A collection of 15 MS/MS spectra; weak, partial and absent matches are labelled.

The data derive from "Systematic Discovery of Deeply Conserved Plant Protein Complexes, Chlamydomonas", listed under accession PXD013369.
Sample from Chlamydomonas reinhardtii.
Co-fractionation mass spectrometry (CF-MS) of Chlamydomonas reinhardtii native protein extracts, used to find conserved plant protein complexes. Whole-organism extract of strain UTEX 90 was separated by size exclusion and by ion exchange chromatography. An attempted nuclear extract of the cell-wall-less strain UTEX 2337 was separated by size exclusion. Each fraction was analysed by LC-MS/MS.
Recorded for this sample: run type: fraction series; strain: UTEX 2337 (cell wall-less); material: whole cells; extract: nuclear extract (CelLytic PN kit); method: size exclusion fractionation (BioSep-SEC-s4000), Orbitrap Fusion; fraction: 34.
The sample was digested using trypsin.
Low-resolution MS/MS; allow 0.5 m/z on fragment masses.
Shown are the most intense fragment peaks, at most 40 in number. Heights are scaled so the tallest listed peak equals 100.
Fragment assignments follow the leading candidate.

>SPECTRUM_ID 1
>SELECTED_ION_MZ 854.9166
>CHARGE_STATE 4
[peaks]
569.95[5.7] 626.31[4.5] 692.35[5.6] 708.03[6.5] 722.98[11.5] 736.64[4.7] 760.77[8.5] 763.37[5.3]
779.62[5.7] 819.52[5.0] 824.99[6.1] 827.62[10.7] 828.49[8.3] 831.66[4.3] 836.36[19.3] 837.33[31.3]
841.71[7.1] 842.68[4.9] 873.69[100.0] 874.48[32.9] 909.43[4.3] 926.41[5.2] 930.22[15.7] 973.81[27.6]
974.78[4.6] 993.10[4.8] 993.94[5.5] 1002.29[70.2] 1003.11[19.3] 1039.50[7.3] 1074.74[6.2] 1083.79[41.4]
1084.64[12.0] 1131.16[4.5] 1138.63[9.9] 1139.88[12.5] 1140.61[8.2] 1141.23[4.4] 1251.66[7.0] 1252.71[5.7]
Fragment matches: y14^2 = 824.99, y15^2 +P = 873.69, y16^2 +L = 930.22, y17^2 +S = 973.81, y18^2 +G = 1002.29, y19^2 +Y = 1083.79, y19^3 = 722.98, y20^2 +L = 1139.88, y20^3 = 760.77, b6 = 692.35, b7 +A = 763.37, b8 +Y = 926.41, b9 +L = 1039.50, b10 +V = 1138.63, b11 +L = 1251.66, b15^2 = 836.36, b15-H2O^2 = 827.62, b11 isotope = 1252.71
Candidates, best first:
1) SNMMEVAYLVLYGSLPTQSQLSVFHEAVM(+15.99)R: probable

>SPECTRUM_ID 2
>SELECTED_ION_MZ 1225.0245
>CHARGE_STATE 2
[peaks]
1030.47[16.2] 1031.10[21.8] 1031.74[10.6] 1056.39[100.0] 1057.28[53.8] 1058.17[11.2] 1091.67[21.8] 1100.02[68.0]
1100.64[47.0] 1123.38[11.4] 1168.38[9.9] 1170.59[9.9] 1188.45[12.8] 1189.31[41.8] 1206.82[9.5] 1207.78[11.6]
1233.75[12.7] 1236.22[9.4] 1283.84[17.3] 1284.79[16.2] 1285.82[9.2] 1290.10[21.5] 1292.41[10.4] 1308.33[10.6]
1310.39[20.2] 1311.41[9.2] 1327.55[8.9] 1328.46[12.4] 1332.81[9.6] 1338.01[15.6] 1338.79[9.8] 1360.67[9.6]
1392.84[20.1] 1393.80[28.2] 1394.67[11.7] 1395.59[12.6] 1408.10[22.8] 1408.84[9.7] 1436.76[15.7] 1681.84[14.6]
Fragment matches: y14 = 1681.84, y18^2 = 1100.02
Candidates, best first:
1) SYPWSFTQNDYNGETYTTFK: uncertain

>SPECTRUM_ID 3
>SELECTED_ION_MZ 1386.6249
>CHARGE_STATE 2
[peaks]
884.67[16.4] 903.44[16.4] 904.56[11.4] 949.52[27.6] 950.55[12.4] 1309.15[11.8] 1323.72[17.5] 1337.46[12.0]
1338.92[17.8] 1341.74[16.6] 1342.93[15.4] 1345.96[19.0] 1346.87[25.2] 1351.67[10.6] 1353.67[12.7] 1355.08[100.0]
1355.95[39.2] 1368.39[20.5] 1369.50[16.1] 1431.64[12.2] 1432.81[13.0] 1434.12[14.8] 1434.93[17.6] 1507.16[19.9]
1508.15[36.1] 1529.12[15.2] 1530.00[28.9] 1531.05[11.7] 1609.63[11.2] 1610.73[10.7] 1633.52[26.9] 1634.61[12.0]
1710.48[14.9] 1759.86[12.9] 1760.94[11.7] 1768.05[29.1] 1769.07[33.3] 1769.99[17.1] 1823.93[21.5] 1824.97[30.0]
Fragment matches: y7 = 903.44, y12 = 1431.64, y16 = 1823.93, b8 = 949.52, b12 = 1341.74, b15 +GPN = 1609.63, b12-H2O = 1323.72, y7 isotope = 904.56, b8 isotope = 950.55, b12 isotope = 1342.93, y12 isotope = 1432.81, b15 isotope = 1610.73, y16 isotope = 1824.97
Candidates, best first:
1) KWSFDLGDGTSFGPNM(+15.99)IGWGNWQR: uncertain

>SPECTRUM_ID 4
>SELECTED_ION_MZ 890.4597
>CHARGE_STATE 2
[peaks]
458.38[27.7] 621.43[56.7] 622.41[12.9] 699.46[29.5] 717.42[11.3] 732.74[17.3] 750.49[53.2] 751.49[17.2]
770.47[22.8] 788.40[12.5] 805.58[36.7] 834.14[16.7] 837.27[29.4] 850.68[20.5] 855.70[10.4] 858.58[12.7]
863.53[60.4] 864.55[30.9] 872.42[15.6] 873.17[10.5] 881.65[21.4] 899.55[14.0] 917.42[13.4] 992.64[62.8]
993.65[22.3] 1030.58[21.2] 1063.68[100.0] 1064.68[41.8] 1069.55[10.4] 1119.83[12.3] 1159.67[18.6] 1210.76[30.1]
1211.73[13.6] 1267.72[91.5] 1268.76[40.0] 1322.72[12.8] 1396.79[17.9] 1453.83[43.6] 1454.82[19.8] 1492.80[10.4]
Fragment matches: y12 = 1159.67, b6 = 621.43, b16 = 1492.80, y4 or b5 = 458.38, y13 or b14 = 1322.72, p-H2O^2 = 881.65, b6 isotope = 622.41
Candidates, best first:
1) VGIMGYGVM(+15.99)GQAAAGLLR: uncertain

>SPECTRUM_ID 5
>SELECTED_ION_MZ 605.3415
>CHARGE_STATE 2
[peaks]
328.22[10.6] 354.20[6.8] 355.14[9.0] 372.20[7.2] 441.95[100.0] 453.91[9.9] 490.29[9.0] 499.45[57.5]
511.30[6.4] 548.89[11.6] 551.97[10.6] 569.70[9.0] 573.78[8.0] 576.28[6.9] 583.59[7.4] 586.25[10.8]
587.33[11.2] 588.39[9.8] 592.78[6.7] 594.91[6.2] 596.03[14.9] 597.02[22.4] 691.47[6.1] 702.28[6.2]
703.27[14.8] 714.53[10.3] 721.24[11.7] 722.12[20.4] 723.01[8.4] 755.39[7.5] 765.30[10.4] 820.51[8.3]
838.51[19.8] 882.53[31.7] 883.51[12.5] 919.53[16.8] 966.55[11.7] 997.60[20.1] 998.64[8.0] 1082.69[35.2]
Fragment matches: y3 +QPK = 372.20, y5 +VD = 586.25, y6 +K = 714.53, y8 +PA = 882.53, y8^2 = 441.95, y9 +D = 997.60, y9^2 = 499.45, y10^2 +V = 548.89, b3 +LVD = 328.22, b8 = 838.51, b9 +Q = 966.55, y3-H2O = 354.20, y3-NH3 = 355.14, y9-H2O^2 = 490.29, b8-H2O = 820.51, y8 isotope = 883.51, y9 isotope = 998.64
Candidates, best first:
1) LVDPAKVDQPK: secure

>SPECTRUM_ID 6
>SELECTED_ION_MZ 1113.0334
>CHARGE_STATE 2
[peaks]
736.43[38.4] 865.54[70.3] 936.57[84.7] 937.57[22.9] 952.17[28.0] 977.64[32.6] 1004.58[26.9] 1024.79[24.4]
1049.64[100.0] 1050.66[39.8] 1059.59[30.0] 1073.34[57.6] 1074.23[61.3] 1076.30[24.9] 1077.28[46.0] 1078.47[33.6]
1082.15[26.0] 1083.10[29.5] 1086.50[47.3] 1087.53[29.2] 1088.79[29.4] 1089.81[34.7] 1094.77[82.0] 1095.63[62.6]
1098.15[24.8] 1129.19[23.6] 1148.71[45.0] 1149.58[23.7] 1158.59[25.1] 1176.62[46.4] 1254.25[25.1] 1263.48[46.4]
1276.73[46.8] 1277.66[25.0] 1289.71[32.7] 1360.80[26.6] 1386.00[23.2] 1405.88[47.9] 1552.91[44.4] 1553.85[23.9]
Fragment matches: y6 = 736.43, y7 +E = 865.54, y8 +A = 936.57, y9 +L = 1049.64, y10 +V = 1148.71, y11 +Q = 1276.73, y12 +E = 1405.88, y13 +F = 1552.91, y17^2 = 977.64, b11 = 1176.62, b12 +L = 1289.71, b13 +A = 1360.80, b10-H2O = 1059.59, b11-H2O = 1158.59, y8 isotope = 937.57, y9 isotope = 1050.66, y10 isotope = 1149.58, y11 isotope = 1277.66, y13 isotope = 1553.85
Candidates, best first:
1) DGVSEGQFEQVLAEEFTALR: probable

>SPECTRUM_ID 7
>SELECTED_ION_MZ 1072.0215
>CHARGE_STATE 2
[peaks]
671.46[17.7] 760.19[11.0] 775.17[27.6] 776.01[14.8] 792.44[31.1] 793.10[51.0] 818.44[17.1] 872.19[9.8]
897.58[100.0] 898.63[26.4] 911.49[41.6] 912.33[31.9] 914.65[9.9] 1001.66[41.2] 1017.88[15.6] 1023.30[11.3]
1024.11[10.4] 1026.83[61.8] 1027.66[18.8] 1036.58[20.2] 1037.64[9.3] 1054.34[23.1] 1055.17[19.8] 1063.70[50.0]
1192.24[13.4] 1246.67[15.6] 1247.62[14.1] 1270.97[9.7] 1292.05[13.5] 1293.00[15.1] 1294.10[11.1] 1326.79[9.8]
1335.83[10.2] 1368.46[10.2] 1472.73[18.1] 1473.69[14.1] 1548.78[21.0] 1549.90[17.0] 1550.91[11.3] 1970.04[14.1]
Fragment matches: y7 = 671.46, y9 +PE = 897.58, y14^2 = 792.44, b11 = 1246.67, b13 +PE = 1472.73, y10-NH3 = 1036.58, y12-NH3 = 1335.83, y9 isotope = 898.63, y10-NH3 isotope = 1037.64, b11 isotope = 1247.62, b13 isotope = 1473.69
Candidates, best first:
1) C(+57.02)AAAGEAC(+57.02)WLRPEVAAAALR: uncertain

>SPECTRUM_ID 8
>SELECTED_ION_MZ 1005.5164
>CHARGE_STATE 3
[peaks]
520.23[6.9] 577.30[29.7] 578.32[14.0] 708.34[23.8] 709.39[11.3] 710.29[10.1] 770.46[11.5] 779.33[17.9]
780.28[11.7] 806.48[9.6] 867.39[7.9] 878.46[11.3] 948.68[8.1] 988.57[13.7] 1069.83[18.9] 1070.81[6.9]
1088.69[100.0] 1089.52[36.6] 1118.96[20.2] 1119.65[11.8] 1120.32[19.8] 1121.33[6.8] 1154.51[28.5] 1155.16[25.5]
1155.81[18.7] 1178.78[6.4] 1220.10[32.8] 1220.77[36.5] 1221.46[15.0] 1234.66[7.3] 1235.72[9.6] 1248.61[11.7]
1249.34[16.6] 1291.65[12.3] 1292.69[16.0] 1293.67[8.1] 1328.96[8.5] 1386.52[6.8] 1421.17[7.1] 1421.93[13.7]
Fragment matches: y5 = 577.30, y6 +M = 708.34, y7 +A = 779.33, y8 +V = 878.46, y12 = 1234.66, y13 +G = 1291.65, b16^2 = 770.46, b24^2 = 1118.96, b25^2 +A = 1154.51, b26^2 +M = 1220.10, b30^2 = 1421.17, y26^2 or b27^2 = 1248.61, y5 isotope = 578.32, y6 isotope = 709.39, y7 isotope = 780.28
Candidates, best first:
1) YLEGGAKPVVAAVQGVALGGGLEVAMGC(+57.02)NAR: probable

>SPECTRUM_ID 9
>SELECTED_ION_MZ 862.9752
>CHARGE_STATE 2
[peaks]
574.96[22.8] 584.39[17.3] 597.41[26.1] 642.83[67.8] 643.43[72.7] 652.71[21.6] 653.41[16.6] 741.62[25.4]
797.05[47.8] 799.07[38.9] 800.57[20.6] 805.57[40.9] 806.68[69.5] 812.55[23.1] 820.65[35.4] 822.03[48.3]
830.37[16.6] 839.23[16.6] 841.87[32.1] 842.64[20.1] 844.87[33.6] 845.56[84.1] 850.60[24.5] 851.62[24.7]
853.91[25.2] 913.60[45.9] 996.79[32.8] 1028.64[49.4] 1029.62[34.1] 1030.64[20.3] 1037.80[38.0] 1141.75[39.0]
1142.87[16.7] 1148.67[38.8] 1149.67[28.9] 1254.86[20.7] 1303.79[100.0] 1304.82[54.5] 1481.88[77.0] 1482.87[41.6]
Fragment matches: y5 = 597.41, y7 +TN = 812.55, y8 +T = 913.60, y9 +D = 1028.64, y10 +L = 1141.75, y11 +L = 1254.86, y13 +VQ = 1481.88, y14^2 +Q = 805.57, b5 = 584.39, y13^2 or b13^2 = 741.62, p-H2O^2 = 853.91, y9 isotope = 1029.62, y10 isotope = 1142.87, y13 isotope = 1482.87
Candidates, best first:
1) DQVQLLDTTNPKKPK: secure

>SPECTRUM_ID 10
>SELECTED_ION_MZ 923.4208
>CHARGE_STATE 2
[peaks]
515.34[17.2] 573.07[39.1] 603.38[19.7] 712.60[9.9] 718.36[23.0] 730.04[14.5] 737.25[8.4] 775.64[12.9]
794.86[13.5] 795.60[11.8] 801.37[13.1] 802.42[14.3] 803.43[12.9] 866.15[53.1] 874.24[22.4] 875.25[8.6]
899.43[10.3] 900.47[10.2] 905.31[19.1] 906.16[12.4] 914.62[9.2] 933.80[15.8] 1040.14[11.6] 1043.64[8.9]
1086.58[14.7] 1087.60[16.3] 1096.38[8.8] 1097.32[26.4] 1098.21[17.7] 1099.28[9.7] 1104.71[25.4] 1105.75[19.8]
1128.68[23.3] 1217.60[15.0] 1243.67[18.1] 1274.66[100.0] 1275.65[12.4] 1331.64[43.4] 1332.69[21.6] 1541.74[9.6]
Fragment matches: y5 = 515.34, y10 = 1128.68, y11 +D = 1243.67, y15^2 = 866.15, b5 = 603.38, b6 +D = 718.36, b10 = 1217.60, b11 +N = 1331.64, b13 +PL = 1541.74, b9-H2O = 1086.58, p-H2O^2 = 914.62, b11 isotope = 1332.69
Candidates, best first:
1) DRSEDDEQELNPLSAK: probable

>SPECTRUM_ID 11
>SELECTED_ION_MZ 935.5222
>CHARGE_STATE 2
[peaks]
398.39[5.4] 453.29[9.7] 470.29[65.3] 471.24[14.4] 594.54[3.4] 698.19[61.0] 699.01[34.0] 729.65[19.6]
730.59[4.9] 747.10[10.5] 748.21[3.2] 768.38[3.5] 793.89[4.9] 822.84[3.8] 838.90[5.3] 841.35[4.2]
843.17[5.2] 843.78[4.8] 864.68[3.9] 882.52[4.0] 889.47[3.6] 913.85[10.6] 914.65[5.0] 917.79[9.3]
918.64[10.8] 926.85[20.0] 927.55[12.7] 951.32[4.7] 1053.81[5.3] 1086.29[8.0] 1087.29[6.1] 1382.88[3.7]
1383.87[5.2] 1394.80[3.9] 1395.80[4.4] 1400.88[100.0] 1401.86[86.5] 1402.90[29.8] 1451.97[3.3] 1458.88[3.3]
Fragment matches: y7 = 747.10, y14 = 1400.88, b4 = 470.29, b7 +GIQ = 768.38, y14-H2O = 1382.88, y14-NH3 = 1383.87, b4-NH3 = 453.29, b8-NH3 = 864.68, p-H2O^2 = 926.85, b4 isotope = 471.24, y7 isotope = 748.21, y14 isotope = 1401.86
Candidates, best first:
1) RVVDGIQLQGGTILGTSR: uncertain

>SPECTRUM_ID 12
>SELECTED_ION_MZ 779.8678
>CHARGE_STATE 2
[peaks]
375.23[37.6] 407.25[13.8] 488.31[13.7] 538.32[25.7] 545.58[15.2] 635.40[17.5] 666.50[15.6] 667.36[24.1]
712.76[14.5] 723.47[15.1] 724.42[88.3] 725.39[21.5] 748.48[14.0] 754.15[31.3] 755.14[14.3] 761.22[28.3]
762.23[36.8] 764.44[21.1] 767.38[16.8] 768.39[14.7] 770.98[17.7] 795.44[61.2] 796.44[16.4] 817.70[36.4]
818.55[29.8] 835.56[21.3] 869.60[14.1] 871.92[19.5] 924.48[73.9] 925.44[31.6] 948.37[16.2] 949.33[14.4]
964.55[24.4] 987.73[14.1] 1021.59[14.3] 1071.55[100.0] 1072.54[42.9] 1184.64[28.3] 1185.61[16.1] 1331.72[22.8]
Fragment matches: y3 +TMR = 407.25, y4 +M = 538.32, y5 +E = 667.36, y6 +G = 724.42, y7 +A = 795.44, y8 +E = 924.48, y9 +F = 1071.55, y10 +L = 1184.64, y11 +F = 1331.72, y11^2 = 666.50, y12^2 +N = 723.47, b3 +INF = 375.23, b4 +L = 488.31, b5 +F = 635.40, b6 +E = 764.44, b7 +A = 835.56, b9 +GE = 1021.59, p-H2O^2 = 770.98, y6 isotope = 725.39, y7 isotope = 796.44, y8 isotope = 925.44, y9 isotope = 1072.54, y10 isotope = 1185.61
Candidates, best first:
1) INFLFEAGEMTMR: secure

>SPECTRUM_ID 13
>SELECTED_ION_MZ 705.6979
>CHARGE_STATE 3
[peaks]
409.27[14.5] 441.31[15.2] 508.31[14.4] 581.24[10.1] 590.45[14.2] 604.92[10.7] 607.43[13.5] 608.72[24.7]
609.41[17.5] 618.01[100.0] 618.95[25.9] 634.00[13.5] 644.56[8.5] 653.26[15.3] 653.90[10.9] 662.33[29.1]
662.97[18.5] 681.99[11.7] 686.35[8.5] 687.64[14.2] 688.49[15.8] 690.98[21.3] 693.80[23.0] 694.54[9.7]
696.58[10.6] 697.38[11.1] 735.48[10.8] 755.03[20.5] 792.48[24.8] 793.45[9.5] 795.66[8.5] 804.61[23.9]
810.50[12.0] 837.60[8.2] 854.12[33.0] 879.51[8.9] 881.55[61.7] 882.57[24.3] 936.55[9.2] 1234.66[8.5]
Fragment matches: y3 +YAR = 409.27, y4 +V = 508.31, y5 +V = 607.43, y7 +GA = 735.48, y8 +G = 792.48, y9 +S = 879.51, y10 +G = 936.55, y14 = 1234.66, y14^2 = 618.01, y19^2 = 837.60, b8 = 810.50, b9 +A = 881.55, b9^2 = 441.31, b15^2 = 662.33, b16^2 +G = 690.98, b18^2 +GA = 755.03, b19^2 +V = 804.61, b20^2 +V = 854.12, y15-H2O^2 = 644.56, b16-H2O^2 = 681.99, b19-H2O^2 = 795.66, b13^2 or y5-NH3 = 590.45, y15^2 or b15-H2O^2 = 653.26, b9 isotope = 882.57
Candidates, best first:
1) VGERPTVAAPSGGGSGGAVVYAR: secure

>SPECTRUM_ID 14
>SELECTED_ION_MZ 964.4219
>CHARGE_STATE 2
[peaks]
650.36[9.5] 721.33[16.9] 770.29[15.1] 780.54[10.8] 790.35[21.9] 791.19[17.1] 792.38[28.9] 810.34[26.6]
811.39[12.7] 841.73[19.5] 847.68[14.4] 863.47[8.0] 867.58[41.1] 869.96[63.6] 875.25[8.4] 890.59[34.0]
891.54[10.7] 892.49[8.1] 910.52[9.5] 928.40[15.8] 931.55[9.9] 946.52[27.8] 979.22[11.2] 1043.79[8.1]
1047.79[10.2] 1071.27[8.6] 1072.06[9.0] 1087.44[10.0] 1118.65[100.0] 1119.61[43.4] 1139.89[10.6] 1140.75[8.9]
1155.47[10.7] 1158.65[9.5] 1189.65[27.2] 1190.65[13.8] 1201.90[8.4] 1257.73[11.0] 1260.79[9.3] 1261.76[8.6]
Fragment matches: y5 = 650.36, y7 +AA = 792.38, y8 +A = 863.47, y11 +PTG = 1118.65, y12 +A = 1189.65, y13 +A = 1260.79, b8 = 810.34, y6 or b7-H2O = 721.33, b8 isotope = 811.39, y11 isotope = 1119.61, y12 isotope = 1190.65, y13 isotope = 1261.76
Candidates, best first:
1) SFC(+57.02)TGDAAPTGAAAAMLC(+57.02)R: probable

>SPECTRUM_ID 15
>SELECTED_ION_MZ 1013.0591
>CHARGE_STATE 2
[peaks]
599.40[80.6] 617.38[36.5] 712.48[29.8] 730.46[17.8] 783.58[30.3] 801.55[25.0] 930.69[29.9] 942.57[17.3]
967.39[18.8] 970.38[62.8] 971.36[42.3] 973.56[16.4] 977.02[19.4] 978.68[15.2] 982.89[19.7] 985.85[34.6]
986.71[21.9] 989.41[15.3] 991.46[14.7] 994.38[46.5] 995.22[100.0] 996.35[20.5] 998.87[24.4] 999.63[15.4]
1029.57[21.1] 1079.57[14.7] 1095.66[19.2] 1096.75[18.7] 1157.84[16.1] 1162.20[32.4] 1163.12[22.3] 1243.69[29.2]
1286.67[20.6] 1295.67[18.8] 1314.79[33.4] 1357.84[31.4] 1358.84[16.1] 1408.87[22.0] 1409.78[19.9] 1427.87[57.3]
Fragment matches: y7 = 617.38, y8 +L = 730.46, y9 +A = 801.55, y10 +E = 930.69, y11 +V = 1029.57, y12 +Q = 1157.84, y13 +E = 1286.67, y14 +A = 1357.84, b10 = 1095.66, b12 +EA = 1295.67, b13 +L = 1408.87, y8-H2O = 712.48, b9-H2O = 978.68, y14 isotope = 1358.84, b13 isotope = 1409.78
Candidates, best first:
1) ELAIQIAEQVEALGSGIGVK: probable